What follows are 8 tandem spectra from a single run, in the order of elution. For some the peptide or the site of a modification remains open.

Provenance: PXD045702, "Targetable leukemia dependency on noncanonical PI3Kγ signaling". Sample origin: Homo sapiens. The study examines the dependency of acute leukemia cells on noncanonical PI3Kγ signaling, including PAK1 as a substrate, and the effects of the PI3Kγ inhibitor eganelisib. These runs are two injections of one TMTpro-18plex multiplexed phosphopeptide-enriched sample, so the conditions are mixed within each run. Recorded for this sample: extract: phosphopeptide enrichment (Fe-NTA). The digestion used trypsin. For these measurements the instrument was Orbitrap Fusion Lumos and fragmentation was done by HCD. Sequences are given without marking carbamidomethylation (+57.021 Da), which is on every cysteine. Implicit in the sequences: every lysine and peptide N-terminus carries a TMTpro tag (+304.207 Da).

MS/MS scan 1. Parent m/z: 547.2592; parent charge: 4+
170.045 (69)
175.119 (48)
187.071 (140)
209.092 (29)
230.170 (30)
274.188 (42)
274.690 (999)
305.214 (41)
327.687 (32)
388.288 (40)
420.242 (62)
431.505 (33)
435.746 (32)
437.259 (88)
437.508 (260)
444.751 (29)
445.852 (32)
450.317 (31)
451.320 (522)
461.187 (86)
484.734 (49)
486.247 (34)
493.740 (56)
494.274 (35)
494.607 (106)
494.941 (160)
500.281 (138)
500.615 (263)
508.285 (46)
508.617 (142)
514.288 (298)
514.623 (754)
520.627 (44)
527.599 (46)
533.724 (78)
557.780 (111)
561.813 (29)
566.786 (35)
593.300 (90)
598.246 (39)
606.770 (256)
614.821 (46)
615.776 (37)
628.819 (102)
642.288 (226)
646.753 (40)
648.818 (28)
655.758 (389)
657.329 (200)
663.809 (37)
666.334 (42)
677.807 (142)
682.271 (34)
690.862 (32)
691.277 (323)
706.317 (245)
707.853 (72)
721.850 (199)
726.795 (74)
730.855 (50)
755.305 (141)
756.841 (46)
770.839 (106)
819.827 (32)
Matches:
#1 RRS(+79.97)S(+79.97)DEDAAGEPK [0.99]
Calculated mass: 2185.0063 Da
Matched peaks: int(DA) at 187.071, y2++ at 274.690, whole tag at 305.214, b7+++ at 437.508, y1 at 451.320, b8+++ at 461.187, b5-H3PO4++ at 484.734, b5++ at 533.724, b6++ at 598.246, b7-H3PO4++ at 606.770, b8-H3PO4++ at 642.288, b7-H2O++ at 646.753, b7++ at 655.758, b9-H3PO4++ at 677.807, b8-H2O++ at 682.271, b8++ at 691.277, b10-H3PO4++ at 706.317, b9++ at 726.795, b10++ at 755.305, b11-H3PO4++ at 770.839, b11++ at 819.827

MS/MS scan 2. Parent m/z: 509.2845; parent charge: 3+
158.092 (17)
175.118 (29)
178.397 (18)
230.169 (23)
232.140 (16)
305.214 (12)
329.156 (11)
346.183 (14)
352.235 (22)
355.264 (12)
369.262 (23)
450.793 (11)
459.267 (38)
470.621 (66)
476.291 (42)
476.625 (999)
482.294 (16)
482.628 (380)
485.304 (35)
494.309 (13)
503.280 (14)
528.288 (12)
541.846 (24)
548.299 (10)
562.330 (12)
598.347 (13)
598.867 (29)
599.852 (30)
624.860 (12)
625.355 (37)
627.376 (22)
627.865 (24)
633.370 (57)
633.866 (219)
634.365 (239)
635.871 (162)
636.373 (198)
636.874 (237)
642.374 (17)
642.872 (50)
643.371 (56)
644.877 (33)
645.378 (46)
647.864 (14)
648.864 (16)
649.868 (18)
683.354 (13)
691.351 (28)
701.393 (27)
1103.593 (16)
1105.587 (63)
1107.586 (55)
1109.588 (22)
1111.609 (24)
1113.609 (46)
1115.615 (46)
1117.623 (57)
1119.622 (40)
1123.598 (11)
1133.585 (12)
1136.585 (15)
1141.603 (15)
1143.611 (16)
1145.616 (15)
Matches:
#1 KYS(+79.97)LNGR [0.99]
Calculated mass: 1524.8311 Da
Matched peaks: y1-NH3 at 158.092, y1 at 175.118, y2 at 232.140, whole tag at 305.214, y3-NH3 at 329.156, y3 at 346.183, b1++ at 369.262, b2++ at 450.793, y4 at 459.267, prec-H3PO4+++ at 476.625, b3-H3PO4++ at 485.304, prec-H2O+++ at 503.280, y5-H3PO4 at 528.288, b4-H3PO4++ at 541.846, b5-H3PO4++ at 598.867, b6-H3PO4++ at 627.376, y6-H3PO4 at 691.351

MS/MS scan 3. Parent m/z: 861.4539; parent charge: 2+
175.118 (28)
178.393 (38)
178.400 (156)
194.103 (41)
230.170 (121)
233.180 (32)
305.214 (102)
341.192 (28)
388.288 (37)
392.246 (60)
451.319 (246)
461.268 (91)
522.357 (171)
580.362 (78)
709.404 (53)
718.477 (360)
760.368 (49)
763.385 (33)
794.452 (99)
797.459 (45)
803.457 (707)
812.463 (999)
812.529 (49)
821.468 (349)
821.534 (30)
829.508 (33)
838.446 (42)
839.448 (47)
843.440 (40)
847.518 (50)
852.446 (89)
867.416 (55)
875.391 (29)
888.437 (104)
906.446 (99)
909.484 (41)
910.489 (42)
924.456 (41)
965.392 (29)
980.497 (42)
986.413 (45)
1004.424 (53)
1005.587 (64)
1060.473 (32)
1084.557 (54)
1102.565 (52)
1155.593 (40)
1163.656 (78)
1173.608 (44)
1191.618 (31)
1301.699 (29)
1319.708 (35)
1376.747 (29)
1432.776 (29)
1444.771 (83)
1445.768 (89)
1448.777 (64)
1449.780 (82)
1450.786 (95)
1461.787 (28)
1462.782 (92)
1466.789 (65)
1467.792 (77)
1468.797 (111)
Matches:
#1 SS(+79.97)GTGTEPVAK [0.95]
Calculated mass: 1720.8894 Da
Matched peaks: whole tag at 305.214, b1 at 392.246, y1 at 451.319, b2-H3PO4 at 461.268, y2 at 522.357, y4 at 718.477, prec-H3PO4++ at 812.463, y5-H2O at 829.508, y5 at 847.518, prec-H2O++ at 852.446, b7-H3PO4 at 906.446, b7-H2O at 986.413, b7 at 1004.424, y7 at 1005.587, b9-H3PO4 at 1102.565, y9 at 1163.656, b10-H3PO4 at 1173.608

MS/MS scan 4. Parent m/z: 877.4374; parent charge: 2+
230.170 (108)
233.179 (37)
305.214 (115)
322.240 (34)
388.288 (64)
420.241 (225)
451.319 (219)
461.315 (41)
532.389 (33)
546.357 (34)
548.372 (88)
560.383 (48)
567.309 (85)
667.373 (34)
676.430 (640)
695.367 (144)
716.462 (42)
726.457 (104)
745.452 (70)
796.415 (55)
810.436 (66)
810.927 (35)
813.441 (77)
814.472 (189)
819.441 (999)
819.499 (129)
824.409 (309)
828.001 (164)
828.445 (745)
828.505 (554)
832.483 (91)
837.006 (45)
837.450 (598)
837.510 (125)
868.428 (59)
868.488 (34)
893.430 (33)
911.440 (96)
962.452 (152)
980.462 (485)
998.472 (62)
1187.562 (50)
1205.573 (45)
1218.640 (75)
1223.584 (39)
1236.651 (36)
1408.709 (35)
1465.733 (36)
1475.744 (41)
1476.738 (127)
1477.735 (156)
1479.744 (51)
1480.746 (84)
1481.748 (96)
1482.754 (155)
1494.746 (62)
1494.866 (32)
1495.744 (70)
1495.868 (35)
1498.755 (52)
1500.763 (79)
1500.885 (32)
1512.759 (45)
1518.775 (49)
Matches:
#1 DFQESS(+79.97)PQK [0.99]
Calculated mass: 1752.8581 Da
Matched peaks: whole tag at 305.214, b1 at 420.241, y1 at 451.319, b2 at 567.309, a3 at 667.373, y3 at 676.430, b3 at 695.367, y4-H3PO4 at 745.452, a4 at 796.415, b4 at 824.409, prec-H3PO4++ at 828.445, y5-H3PO4 at 832.483, prec-H2O++ at 868.428, b5-H2O at 893.430, b5 at 911.440, b6-H3PO4 at 980.462, y7 at 1187.562, b8-H3PO4 at 1205.573, y8-H3PO4 at 1236.651

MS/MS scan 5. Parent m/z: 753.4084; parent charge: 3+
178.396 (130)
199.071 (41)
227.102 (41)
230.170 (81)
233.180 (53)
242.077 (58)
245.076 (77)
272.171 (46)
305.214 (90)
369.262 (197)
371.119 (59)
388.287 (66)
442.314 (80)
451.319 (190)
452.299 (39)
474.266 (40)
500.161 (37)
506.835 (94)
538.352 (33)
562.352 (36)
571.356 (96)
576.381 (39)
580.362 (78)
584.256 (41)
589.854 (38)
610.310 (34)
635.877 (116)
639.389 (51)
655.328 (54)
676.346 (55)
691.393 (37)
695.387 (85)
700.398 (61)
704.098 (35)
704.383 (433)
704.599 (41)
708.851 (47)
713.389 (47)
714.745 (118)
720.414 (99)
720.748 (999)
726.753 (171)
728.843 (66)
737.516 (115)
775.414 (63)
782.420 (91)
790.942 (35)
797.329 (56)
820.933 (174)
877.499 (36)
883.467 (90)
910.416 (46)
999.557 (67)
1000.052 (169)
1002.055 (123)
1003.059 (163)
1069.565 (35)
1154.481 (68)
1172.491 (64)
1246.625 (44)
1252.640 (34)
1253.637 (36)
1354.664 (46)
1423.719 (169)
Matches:
#1 KPS(+79.97)TSSVTSDEK [0.80]
#2 KPSTS(+79.97)SVTSDEK [0.10]
The peaks do not settle the modification site.
Matched peaks, assuming the first: whole tag at 305.214, b1++ at 369.262, y1 at 451.319, b3-H3PO4++ at 452.299, y2-H2O at 562.352, y2 at 580.362, b6-H3PO4++ at 589.854, b7-H3PO4++ at 639.389, y3 at 695.387, prec-H3PO4+++ at 720.748, b1 at 737.516, y4 at 782.420, b10-H3PO4++ at 790.942, y5 at 883.467, y7 at 1069.565, y11-H3PO4 at 1423.719

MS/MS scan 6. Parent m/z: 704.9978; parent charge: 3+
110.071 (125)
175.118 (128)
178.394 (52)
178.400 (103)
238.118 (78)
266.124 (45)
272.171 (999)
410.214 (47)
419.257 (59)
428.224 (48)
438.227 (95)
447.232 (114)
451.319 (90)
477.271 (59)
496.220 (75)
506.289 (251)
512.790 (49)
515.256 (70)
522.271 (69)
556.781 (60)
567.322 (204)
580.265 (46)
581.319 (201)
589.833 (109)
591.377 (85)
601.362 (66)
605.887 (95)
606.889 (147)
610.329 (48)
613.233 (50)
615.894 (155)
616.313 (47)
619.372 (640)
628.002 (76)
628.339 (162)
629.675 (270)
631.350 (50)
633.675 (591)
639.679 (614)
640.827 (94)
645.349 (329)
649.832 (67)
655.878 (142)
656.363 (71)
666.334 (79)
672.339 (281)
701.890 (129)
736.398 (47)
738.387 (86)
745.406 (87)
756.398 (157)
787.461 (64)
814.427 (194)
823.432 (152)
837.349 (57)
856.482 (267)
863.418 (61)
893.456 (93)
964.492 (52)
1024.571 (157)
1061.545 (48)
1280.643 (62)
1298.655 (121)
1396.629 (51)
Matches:
#1 NSLPAS(+79.97)PAHQLSSS(+79.97)PR [0.90]
#2 NSLPAS(+79.97)PAHQLSS(+79.97)SPR [0.05]
The peaks do not settle the modification site.
Calculated mass: 2111.9727 Da
Matched peaks, assuming the first: immonium H at 110.071, y1 at 175.118, int(HQ) at 266.124, y2 at 272.171, b1 at 419.257, y4-H3PO4 at 428.224, y8-H3PO4++ at 447.232, y8++ at 496.220, b2 at 506.289, y5-H3PO4 at 515.256, y10++ at 580.265, b9-H3PO4++ at 581.319, a3 at 591.377, b3-H2O at 601.362, y5 at 613.233, b3 at 619.372, y6-H3PO4 at 628.339, b10-H3PO4++ at 645.349, prec-H3PO4+++ at 672.339, b11-H3PO4++ at 701.890, b12-H3PO4++ at 745.406, y7-H3PO4 at 756.398, b5 at 787.461, y7-NH3 at 837.349, b6-H3PO4 at 856.482, y8-H3PO4 at 893.456, y9-H3PO4 at 964.492, b8-H3PO4 at 1024.571, y10-H3PO4 at 1061.545, y13-H3PO4 at 1396.629

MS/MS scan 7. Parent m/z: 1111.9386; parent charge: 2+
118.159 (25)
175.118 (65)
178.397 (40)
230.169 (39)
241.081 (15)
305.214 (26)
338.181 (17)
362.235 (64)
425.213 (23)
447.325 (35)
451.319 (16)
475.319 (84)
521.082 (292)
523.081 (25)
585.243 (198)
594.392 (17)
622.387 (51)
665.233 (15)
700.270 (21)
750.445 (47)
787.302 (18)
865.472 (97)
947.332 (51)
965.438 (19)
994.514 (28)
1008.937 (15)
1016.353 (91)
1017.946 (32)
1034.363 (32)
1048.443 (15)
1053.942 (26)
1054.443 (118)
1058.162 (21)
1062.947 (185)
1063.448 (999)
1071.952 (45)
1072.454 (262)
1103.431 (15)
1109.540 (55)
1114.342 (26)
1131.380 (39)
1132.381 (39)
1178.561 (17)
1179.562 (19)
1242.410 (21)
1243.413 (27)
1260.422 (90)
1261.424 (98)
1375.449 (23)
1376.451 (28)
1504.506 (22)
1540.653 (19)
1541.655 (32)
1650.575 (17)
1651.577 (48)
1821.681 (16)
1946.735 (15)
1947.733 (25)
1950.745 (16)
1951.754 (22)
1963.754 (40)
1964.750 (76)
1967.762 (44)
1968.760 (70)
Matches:
#1 GLFQDEDS(+79.97)CSDCSYR [0.99]
Calculated mass: 2221.8618 Da
Matched peaks: y1 at 175.118, whole tag at 305.214, y2 at 338.181, b1 at 362.235, y3 at 425.213, a2 at 447.325, b2 at 475.319, y4 at 585.243, a3 at 594.392, b3 at 622.387, y5 at 700.270, b4 at 750.445, y6 at 787.302, b5 at 865.472, y7 at 947.332, b6 at 994.514, y8-H3PO4 at 1016.353, prec-H3PO4++ at 1062.947, prec-NH3++ at 1103.431, b7 at 1109.540, y9-H3PO4 at 1131.380, y9-H3PO4 13C at 1132.381, b8-H3PO4 at 1178.561, b8-H3PO4 13C at 1179.562, y10-H3PO4 at 1260.422, y10-H3PO4 13C at 1261.424, y11-H3PO4 at 1375.449, y11-H3PO4 13C at 1376.451, b11-H3PO4 at 1540.653, b11-H3PO4 13C at 1541.655, y13-H3PO4 at 1650.575

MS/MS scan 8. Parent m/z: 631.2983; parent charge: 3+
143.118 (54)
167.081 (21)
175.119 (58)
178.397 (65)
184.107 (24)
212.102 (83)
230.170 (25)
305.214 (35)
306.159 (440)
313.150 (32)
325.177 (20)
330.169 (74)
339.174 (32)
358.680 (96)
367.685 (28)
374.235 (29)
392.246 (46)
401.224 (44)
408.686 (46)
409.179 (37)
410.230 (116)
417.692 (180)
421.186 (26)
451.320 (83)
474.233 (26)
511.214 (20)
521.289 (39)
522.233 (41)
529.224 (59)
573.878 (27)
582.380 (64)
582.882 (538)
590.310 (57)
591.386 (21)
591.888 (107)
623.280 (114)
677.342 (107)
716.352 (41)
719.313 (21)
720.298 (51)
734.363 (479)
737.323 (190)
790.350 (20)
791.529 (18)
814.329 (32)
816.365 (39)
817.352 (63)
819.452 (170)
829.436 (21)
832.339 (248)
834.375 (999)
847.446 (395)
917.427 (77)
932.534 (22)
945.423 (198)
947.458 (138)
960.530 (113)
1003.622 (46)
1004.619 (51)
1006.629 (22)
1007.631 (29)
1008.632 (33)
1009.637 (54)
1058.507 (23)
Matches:
#1 SES(+79.97)SGILPNTTDMR [0.95]
#2 SESS(+79.97)GILPNTTDMR [0.05]
The peaks do not settle the modification site.
Calculated mass: 1890.8719 Da
Matched peaks, assuming the first: y1 at 175.119, int(PN-CO) at 184.107, int(PN) at 212.102, whole tag at 305.214, y2 at 306.159, int(PNT) at 313.150, b1 at 392.246, y7-H2O++ at 408.686, y7-NH3++ at 409.179, y7++ at 417.692, y3 at 421.186, y8++ at 474.233, b2 at 521.289, y4 at 522.233, int(PNTTD) at 529.224, b3-H3PO4 at 590.310, y5 at 623.280, b4-H3PO4 at 677.342, y6-H2O at 719.313, y6-NH3 at 720.298, b5-H3PO4 at 734.363, y6 at 737.323, b5-H2O at 814.329, y7-H2O at 816.365, y7-NH3 at 817.352, b5 at 832.339, y7 at 834.375, b6-H3PO4 at 847.446, a6 at 917.427, b6 at 945.423, y8 at 947.458, b7-H3PO4 at 960.530, b7 at 1058.507